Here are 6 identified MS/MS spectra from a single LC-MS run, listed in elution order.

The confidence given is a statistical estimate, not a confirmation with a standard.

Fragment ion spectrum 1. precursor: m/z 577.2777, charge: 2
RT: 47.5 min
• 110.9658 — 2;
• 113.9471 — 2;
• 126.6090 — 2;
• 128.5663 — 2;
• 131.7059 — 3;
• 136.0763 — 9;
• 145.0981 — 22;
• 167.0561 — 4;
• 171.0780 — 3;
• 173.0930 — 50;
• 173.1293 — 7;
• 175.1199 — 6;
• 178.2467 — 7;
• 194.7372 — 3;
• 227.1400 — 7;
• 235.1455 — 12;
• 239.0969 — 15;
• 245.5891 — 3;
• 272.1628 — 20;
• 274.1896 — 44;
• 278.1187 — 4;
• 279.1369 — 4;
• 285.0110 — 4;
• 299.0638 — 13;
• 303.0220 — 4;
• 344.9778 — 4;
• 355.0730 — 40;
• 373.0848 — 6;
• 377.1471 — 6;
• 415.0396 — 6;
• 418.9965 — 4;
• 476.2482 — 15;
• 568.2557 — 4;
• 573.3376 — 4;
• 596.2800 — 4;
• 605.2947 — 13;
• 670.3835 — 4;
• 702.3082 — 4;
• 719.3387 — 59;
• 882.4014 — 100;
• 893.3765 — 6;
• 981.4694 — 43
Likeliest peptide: TAVYNESDVR (firm, 99%)
Calculated mass: 1152.5411 Da | Measured neutral mass: 1152.541 Da
Assigned peaks:
• 110.9658 — 2 [unknown];
• 113.9471 — 2 [unknown];
• 126.6090 — 2 [unknown];
• 128.5663 — 2 [unknown];
• 131.7059 — 3 [unknown];
• 136.0763 — 9 [imm Y];
• 145.0981 — 22 [a2];
• 167.0561 — 4 [unknown];
• 171.0780 — 3 [unknown];
• 173.0930 — 50 [b2];
• 173.1293 — 7 [unknown];
• 175.1199 — 6 [y1];
• 178.2467 — 7 [unknown];
• 194.7372 — 3 [unknown];
• 227.1400 — 7 [unknown];
• 235.1455 — 12 [unknown];
• 239.0969 — 15 [unknown];
• 245.5891 — 3 [unknown];
• 272.1628 — 20 [b3];
• 274.1896 — 44 [y2];
• 278.1187 — 4 [unknown];
• 279.1369 — 4 [unknown];
• 285.0110 — 4 [unknown];
• 299.0638 — 13 [unknown];
• 303.0220 — 4 [unknown];
• 344.9778 — 4 [unknown];
• 355.0730 — 40 [unknown];
• 373.0848 — 6 [unknown];
• 377.1471 — 6 [unknown];
• 415.0396 — 6 [unknown];
• 418.9965 — 4 [unknown];
• 476.2482 — 15 [y4];
• 568.2557 — 4 [unknown];
• 573.3376 — 4 [unknown];
• 596.2800 — 4 [unknown];
• 605.2947 — 13 [y5];
• 670.3835 — 4 [unknown];
• 702.3082 — 4 [y6-17];
• 719.3387 — 59 [y6];
• 882.4014 — 100 [y7];
• 893.3765 — 6 [unknown];
• 981.4694 — 43 [y8]

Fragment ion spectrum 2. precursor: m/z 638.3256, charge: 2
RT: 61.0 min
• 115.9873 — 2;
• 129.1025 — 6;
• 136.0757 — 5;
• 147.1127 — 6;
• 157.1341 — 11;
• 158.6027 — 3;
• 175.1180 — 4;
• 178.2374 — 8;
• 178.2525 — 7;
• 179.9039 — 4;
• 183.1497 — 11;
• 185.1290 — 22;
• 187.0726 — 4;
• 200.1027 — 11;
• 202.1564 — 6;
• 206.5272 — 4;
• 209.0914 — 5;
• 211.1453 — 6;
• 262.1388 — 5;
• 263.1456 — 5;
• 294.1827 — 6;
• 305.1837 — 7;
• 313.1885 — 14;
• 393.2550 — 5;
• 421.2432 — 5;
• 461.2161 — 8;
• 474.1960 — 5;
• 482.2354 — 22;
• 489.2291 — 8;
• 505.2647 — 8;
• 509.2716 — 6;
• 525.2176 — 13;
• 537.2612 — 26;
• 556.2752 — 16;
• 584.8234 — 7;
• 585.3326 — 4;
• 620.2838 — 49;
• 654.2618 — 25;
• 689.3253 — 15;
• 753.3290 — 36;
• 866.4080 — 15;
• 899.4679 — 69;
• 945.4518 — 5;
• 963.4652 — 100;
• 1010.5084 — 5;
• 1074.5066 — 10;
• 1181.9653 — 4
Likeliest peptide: IAQPIVEC(+57.02)M(+15.99)AK (firm, 99%)
Calculated mass: 1274.6363 Da | Measured neutral mass: 1274.637 Da
Assigned peaks:
• 115.9873 — 2 [unknown];
• 129.1025 — 6 [y1-18];
• 136.0757 — 5 [unknown];
• 147.1127 — 6 [y1];
• 157.1341 — 11 [a2];
• 158.6027 — 3 [unknown];
• 175.1180 — 4 [unknown];
• 178.2374 — 8 [unknown];
• 178.2525 — 7 [unknown];
• 179.9039 — 4 [unknown];
• 183.1497 — 11 [internal-PI-28];
• 185.1290 — 22 [b2];
• 187.0726 — 4 [unknown];
• 200.1027 — 11 [internal-AQ];
• 202.1564 — 6 [unknown];
• 206.5272 — 4 [unknown];
• 209.0914 — 5 [unknown];
• 211.1453 — 6 [internal-PI];
• 262.1388 — 5 [unknown];
• 263.1456 — 5 [unknown];
• 294.1827 — 6 [unknown];
• 305.1837 — 7 [unknown];
• 313.1885 — 14 [b3];
• 393.2550 — 5 [unknown];
• 421.2432 — 5 [unknown];
• 461.2161 — 8 [y4-64];
• 474.1960 — 5 [unknown];
• 482.2354 — 22 [y8^2];
• 489.2291 — 8 [unknown];
• 505.2647 — 8 [unknown];
• 509.2716 — 6 [unknown];
• 525.2176 — 13 [y4];
• 537.2612 — 26 [y9-18^2];
• 556.2752 — 16 [unknown];
• 584.8234 — 7 [unknown];
• 585.3326 — 4 [unknown];
• 620.2838 — 49 [unknown];
• 654.2618 — 25 [y5];
• 689.3253 — 15 [unknown];
• 753.3290 — 36 [y6];
• 866.4080 — 15 [y7];
• 899.4679 — 69 [y8-64];
• 945.4518 — 5 [y8-18];
• 963.4652 — 100 [y8];
• 1010.5084 — 5 [unknown];
• 1074.5066 — 10 [y9-17];
• 1181.9653 — 4 [unknown]

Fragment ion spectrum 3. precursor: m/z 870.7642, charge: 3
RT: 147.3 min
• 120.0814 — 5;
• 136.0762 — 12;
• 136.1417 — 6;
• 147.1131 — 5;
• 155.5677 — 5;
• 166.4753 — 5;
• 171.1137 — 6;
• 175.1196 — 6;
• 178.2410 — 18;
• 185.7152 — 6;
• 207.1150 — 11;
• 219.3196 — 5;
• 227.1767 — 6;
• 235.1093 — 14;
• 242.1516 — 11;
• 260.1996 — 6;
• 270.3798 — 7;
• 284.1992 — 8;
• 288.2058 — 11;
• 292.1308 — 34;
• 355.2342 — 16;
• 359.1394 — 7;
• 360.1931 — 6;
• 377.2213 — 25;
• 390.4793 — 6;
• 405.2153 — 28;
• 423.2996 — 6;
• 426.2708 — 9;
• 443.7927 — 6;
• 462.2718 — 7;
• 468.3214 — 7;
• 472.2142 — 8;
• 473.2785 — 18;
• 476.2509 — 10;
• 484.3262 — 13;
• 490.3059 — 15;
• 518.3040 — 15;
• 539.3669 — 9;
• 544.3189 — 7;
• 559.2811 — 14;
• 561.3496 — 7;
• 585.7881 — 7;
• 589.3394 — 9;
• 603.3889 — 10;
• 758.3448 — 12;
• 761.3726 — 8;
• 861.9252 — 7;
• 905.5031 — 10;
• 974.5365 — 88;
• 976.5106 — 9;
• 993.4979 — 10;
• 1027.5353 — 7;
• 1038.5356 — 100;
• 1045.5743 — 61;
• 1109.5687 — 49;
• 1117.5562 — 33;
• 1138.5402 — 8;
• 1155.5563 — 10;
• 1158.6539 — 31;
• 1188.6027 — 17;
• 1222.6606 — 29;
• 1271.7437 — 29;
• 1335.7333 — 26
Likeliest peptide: SDLKDLYASMGQIAPDSQIDAMIK (good, 90%)
Calculated mass: 2609.2717 Da | Measured neutral mass: 2609.271 Da
Assigned peaks:
• 120.0814 — 5 [unknown];
• 136.0762 — 12 [imm Y];
• 136.1417 — 6 [unknown];
• 147.1131 — 5 [y1];
• 155.5677 — 5 [unknown];
• 166.4753 — 5 [unknown];
• 171.1137 — 6 [unknown];
• 175.1196 — 6 [unknown];
• 178.2410 — 18 [unknown];
• 185.7152 — 6 [unknown];
• 207.1150 — 11 [unknown];
• 219.3196 — 5 [unknown];
• 227.1767 — 6 [unknown];
• 235.1093 — 14 [unknown];
• 242.1516 — 11 [unknown];
• 260.1996 — 6 [y2];
• 270.3798 — 7 [unknown];
• 284.1992 — 8 [unknown];
• 288.2058 — 11 [unknown];
• 292.1308 — 34 [unknown];
• 355.2342 — 16 [unknown];
• 359.1394 — 7 [unknown];
• 360.1931 — 6 [unknown];
• 377.2213 — 25 [unknown];
• 390.4793 — 6 [unknown];
• 405.2153 — 28 [unknown];
• 423.2996 — 6 [unknown];
• 426.2708 — 9 [unknown];
• 443.7927 — 6 [unknown];
• 462.2718 — 7 [y4];
• 468.3214 — 7 [unknown];
• 472.2142 — 8 [unknown];
• 473.2785 — 18 [unknown];
• 476.2509 — 10 [unknown];
• 484.3262 — 13 [unknown];
• 490.3059 — 15 [unknown];
• 518.3040 — 15 [unknown];
• 539.3669 — 9 [unknown];
• 544.3189 — 7 [unknown];
• 559.2811 — 14 [b5];
• 561.3496 — 7 [unknown];
• 585.7881 — 7 [y11-18^2];
• 589.3394 — 9 [unknown];
• 603.3889 — 10 [unknown];
• 758.3448 — 12 [unknown];
• 761.3726 — 8 [unknown];
• 861.9252 — 7 [unknown];
• 905.5031 — 10 [unknown];
• 974.5365 — 88 [unknown];
• 976.5106 — 9 [unknown];
• 993.4979 — 10 [b9];
• 1027.5353 — 7 [unknown];
• 1038.5356 — 100 [unknown];
• 1045.5743 — 61 [unknown];
• 1109.5687 — 49 [unknown];
• 1117.5562 — 33 [y10];
• 1138.5402 — 8 [unknown];
• 1155.5563 — 10 [unknown];
• 1158.6539 — 31 [unknown];
• 1188.6027 — 17 [y11];
• 1222.6606 — 29 [unknown];
• 1271.7437 — 29 [unknown];
• 1335.7333 — 26 [unknown]

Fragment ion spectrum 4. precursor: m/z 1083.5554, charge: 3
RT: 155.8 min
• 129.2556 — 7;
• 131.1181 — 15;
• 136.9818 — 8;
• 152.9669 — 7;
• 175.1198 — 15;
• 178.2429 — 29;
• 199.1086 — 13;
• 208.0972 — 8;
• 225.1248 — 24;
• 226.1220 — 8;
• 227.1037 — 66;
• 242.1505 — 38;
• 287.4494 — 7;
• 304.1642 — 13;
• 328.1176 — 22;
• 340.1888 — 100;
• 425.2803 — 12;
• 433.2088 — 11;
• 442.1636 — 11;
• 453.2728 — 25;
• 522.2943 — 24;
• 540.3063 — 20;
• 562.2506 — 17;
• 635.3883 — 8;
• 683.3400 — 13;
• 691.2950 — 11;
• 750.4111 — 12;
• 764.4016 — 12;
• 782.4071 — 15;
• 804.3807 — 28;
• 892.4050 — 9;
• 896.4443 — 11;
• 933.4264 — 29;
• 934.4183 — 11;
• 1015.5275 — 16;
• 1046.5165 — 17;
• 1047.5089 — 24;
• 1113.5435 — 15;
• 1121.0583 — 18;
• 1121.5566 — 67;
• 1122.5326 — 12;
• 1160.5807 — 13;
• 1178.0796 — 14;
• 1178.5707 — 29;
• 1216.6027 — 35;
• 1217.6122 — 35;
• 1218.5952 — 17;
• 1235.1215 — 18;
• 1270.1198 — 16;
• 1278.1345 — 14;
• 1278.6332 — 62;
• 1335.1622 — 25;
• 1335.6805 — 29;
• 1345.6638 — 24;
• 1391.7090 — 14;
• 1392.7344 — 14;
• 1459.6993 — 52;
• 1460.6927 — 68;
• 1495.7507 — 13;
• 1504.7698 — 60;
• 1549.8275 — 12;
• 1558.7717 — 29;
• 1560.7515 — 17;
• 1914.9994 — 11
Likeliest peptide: IQPELISLNPDDINKVNEGLLELEEEER (firm, 99%)
Calculated mass: 3247.6460 Da | Measured neutral mass: 3247.644 Da
Assigned peaks:
• 129.2556 — 7 [unknown];
• 131.1181 — 15 [unknown];
• 136.9818 — 8 [unknown];
• 152.9669 — 7 [unknown];
• 175.1198 — 15 [y1];
• 178.2429 — 29 [unknown];
• 199.1086 — 13 [unknown];
• 208.0972 — 8 [unknown];
• 225.1248 — 24 [b2-17];
• 226.1220 — 8 [unknown];
• 227.1037 — 66 [unknown];
• 242.1505 — 38 [b2];
• 287.4494 — 7 [unknown];
• 304.1642 — 13 [y2];
• 328.1176 — 22 [internal-PDD];
• 340.1888 — 100 [internal-PEL];
• 425.2803 — 12 [unknown];
• 433.2088 — 11 [y3];
• 442.1636 — 11 [internal-NPDD];
• 453.2728 — 25 [internal-PELI];
• 522.2943 — 24 [unknown];
• 540.3063 — 20 [internal-PELIS];
• 562.2506 — 17 [y4];
• 635.3883 — 8 [unknown];
• 683.3400 — 13 [internal-PDDINK];
• 691.2950 — 11 [y5];
• 750.4111 — 12 [unknown];
• 764.4016 — 12 [unknown];
• 782.4071 — 15 [unknown];
• 804.3807 — 28 [y6];
• 892.4050 — 9 [unknown];
• 896.4443 — 11 [unknown];
• 933.4264 — 29 [y7];
• 934.4183 — 11 [unknown];
• 1015.5275 — 16 [unknown];
• 1046.5165 — 17 [y8];
• 1047.5089 — 24 [unknown];
• 1113.5435 — 15 [unknown];
• 1121.0583 — 18 [y19^2];
• 1121.5566 — 67 [unknown];
• 1122.5326 — 12 [unknown];
• 1160.5807 — 13 [unknown];
• 1178.0796 — 14 [y20^2];
• 1178.5707 — 29 [unknown];
• 1216.6027 — 35 [y10];
• 1217.6122 — 35 [y10 13C];
• 1218.5952 — 17 [unknown];
• 1235.1215 — 18 [unknown];
• 1270.1198 — 16 [unknown];
• 1278.1345 — 14 [y22^2];
• 1278.6332 — 62 [unknown];
• 1335.1622 — 25 [unknown];
• 1335.6805 — 29 [b12];
• 1345.6638 — 24 [y11];
• 1391.7090 — 14 [unknown];
• 1392.7344 — 14 [unknown];
• 1459.6993 — 52 [y12];
• 1460.6927 — 68 [y12 13C];
• 1495.7507 — 13 [y26-17^2];
• 1504.7698 — 60 [unknown];
• 1549.8275 — 12 [unknown];
• 1558.7717 — 29 [y13];
• 1560.7515 — 17 [unknown];
• 1914.9994 — 11 [unknown]

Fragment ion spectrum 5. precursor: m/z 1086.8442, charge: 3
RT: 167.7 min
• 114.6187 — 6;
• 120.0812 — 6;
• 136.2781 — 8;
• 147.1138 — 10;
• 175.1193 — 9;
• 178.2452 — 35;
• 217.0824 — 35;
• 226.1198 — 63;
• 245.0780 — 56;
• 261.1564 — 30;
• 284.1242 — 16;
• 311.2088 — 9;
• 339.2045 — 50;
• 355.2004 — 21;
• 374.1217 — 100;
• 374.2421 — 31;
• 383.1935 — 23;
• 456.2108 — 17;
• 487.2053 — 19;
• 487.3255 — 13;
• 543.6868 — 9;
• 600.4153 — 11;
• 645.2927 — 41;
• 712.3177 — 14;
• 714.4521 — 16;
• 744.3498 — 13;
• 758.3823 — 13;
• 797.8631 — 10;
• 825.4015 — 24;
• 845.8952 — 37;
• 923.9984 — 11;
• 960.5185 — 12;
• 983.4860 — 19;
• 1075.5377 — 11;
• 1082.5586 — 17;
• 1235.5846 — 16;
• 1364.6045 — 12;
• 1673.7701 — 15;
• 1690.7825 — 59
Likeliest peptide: DEEIPQIPDAVFDVPTGAEC(+57.02)DDMNLLLNK (firm, 99%)
Calculated mass: 3257.5108 Da | Measured neutral mass: 3257.511 Da
Assigned peaks:
• 114.6187 — 6 [unknown];
• 120.0812 — 6 [imm F];
• 136.2781 — 8 [unknown];
• 147.1138 — 10 [y1];
• 175.1193 — 9 [unknown];
• 178.2452 — 35 [unknown];
• 217.0824 — 35 [a2];
• 226.1198 — 63 [internal-PQ];
• 245.0780 — 56 [b2];
• 261.1564 — 30 [y2];
• 284.1242 — 16 [internal-PDA];
• 311.2088 — 9 [unknown];
• 339.2045 — 50 [internal-IPQ];
• 355.2004 — 21 [internal-VPTG];
• 374.1217 — 100 [b3];
• 374.2421 — 31 [y3];
• 383.1935 — 23 [internal-PDAV];
• 456.2108 — 17 [internal-PTGAE];
• 487.2053 — 19 [b4];
• 487.3255 — 13 [y4];
• 543.6868 — 9 [unknown];
• 600.4153 — 11 [y5];
• 645.2927 — 41 [internal-PDAVFD];
• 712.3177 — 14 [b6];
• 714.4521 — 16 [y6];
• 744.3498 — 13 [unknown];
• 758.3823 — 13 [unknown];
• 797.8631 — 10 [unknown];
• 825.4015 — 24 [b7];
• 845.8952 — 37 [y15^2];
• 923.9984 — 11 [unknown];
• 960.5185 — 12 [y8];
• 983.4860 — 19 [unknown];
• 1075.5377 — 11 [y9];
• 1082.5586 — 17 [unknown];
• 1235.5846 — 16 [y10];
• 1364.6045 — 12 [unknown];
• 1673.7701 — 15 [y15-17];
• 1690.7825 — 59 [y15]

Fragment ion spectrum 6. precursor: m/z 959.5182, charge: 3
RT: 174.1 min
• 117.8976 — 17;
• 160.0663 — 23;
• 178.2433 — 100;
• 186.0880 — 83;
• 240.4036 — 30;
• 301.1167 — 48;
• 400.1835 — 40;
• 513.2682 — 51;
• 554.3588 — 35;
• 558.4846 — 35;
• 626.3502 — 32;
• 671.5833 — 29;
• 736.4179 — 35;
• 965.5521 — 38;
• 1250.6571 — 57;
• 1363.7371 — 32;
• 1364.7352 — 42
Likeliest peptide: NADVLIFNNALSQIITNADLLTDFLK (good, 90%)
Calculated mass: 2875.5331 Da | Measured neutral mass: 2875.533 Da
Assigned peaks:
• 117.8976 — 17 [unknown];
• 160.0663 — 23 [unknown];
• 178.2433 — 100 [unknown];
• 186.0880 — 83 [b2];
• 240.4036 — 30 [unknown];
• 301.1167 — 48 [b3];
• 400.1835 — 40 [b4];
• 513.2682 — 51 [b5];
• 554.3588 — 35 [unknown];
• 558.4846 — 35 [unknown];
• 626.3502 — 32 [b6];
• 671.5833 — 29 [unknown];
• 736.4179 — 35 [y6];
• 965.5521 — 38 [unknown];
• 1250.6571 — 57 [y11];
• 1363.7371 — 32 [y12];
• 1364.7352 — 42 [y12 13C]

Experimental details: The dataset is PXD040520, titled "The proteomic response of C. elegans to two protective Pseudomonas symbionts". Taxon: Caenorhabditis elegans. Sample details: material: whole body; genotype: wild type; treatment: Pseudomonas lurida MYb11; time: 12 h post L4 (young adult); medium: peptone-free medium plates. Cleaved with trypsin. Note that the data were acquired on Orbitrap Fusion Lumos with HCD fragmentation.